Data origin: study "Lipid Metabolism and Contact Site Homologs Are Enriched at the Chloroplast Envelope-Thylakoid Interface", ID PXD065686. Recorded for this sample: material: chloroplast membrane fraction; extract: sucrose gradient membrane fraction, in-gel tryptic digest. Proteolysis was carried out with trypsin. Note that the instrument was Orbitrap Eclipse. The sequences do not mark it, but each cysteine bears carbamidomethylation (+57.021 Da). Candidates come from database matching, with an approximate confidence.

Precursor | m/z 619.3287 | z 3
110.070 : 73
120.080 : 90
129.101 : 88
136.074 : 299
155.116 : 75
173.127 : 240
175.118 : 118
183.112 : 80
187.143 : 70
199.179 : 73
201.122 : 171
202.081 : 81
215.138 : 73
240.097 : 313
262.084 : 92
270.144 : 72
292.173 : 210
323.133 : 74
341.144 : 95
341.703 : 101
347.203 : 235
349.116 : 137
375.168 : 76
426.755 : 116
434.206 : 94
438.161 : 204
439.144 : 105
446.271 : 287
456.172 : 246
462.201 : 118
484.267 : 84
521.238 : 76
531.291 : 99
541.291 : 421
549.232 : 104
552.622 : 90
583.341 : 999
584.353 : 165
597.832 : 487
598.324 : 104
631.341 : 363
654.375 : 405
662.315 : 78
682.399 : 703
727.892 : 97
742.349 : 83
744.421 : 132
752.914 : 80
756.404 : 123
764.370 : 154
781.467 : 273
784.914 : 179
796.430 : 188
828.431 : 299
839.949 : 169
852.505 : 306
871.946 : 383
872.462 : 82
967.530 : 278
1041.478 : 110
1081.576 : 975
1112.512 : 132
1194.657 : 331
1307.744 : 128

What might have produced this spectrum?
ISSGGM(+15.99)LINDAVVHVATR (0.99)

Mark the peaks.
Imm-H 110.070
a2 173.127
y1 175.118
b2-H2O 183.112
b2 201.122
int. SGG 202.081
int. GGM(+15.99) 262.084
b3-H2O 270.144
y6²⁺ 341.703
y3 347.203
int. SGGM(+15.99) 349.116
int. GGM(+15.99)L 375.168
y8²⁺ 426.755
y4 446.271
y9²⁺ 484.267
a6 521.238
y10²⁺ 541.291
b6 549.232
y16³⁺ 552.622
y11²⁺ 597.832
y12²⁺ 654.375
b7 662.315
y6 682.399
y13²⁺ 727.892
y15-CH4SO²⁺ 752.914
y14²⁺ 756.404
y7 781.467
y15²⁺ 784.914
y16-CH4SO²⁺ 796.430
y16²⁺ 828.431
y17-CH4SO²⁺ 839.949
y8 852.505
y17²⁺ 871.946
y9 967.530
y10 1081.576
y11 1194.657
y12 1307.744